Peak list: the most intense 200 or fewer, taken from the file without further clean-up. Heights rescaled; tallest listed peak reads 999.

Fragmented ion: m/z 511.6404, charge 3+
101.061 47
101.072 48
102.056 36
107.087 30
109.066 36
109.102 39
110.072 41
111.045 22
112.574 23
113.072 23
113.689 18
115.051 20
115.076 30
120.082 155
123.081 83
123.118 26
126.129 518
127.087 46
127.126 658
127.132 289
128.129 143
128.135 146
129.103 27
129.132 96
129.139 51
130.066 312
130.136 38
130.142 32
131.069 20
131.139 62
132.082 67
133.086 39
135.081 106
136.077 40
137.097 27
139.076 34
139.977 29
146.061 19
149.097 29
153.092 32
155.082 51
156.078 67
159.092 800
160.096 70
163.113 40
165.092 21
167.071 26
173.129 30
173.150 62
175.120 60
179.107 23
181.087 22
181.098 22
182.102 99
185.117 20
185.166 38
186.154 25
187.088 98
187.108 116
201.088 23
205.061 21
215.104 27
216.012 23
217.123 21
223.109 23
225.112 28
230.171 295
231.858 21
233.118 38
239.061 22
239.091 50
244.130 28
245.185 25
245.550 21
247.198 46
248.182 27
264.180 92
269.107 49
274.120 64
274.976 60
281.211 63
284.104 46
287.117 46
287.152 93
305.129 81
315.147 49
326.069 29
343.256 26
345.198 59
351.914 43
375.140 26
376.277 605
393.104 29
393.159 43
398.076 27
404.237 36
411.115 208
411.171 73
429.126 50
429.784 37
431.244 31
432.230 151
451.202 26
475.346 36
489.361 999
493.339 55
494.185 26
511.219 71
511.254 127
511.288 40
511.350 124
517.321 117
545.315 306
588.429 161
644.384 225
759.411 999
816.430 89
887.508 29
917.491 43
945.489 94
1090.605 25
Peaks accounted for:
- reporter ion, 126.129
- reporter ion, 127.126
- reporter ion, 127.132
- reporter ion, 128.129
- reporter ion, 128.135
- reporter ion, 129.132
- reporter ion, 129.139
- reporter ion, 130.136
- reporter ion, 130.142
- reporter ion, 131.139
- immonium W, 159.092
- immonium W isotope, 160.096
- internal VD-CO, 187.108
- internal VD, 215.104
- tag ion, 230.171
- y2^2+, 245.185
- b1, 345.198
- y1, 376.277
- a2, 404.237
- b2, 432.230
- y2, 489.361
- a3, 517.321
- b3, 545.315
- y3, 588.429
- b4, 644.384
- b5, 759.411
- a6, 917.491
- b6, 945.489
Putative peptide: [TMT6plex]-DSIVDWVLK[TMT6plex]
Probability: 99%
Modifications: a TMT 6/10/11-plex tag on the N-terminus and a TMT 6/10/11-plex tag on K9 | Formula: C66[13C]8H119N13[15N]2O19 | Theoretical neutral mass: 1531.9016 Da | Bond coverage: 8 of 8 | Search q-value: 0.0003 | Measured neutral mass: 1531.899 Da | Peptide ends: one end was not made by the enzyme

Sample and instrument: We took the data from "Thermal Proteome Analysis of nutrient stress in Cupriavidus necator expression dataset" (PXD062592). The origin of the sample is Cupriavidus necator H16. Recorded for this sample: strain: H16; material: cells. The proteins were cleaved with trypsin. The instrument used was Q Exactive. Multiply charged fragments may be listed at their singly charged m/z, since the data were charge-deconvoluted.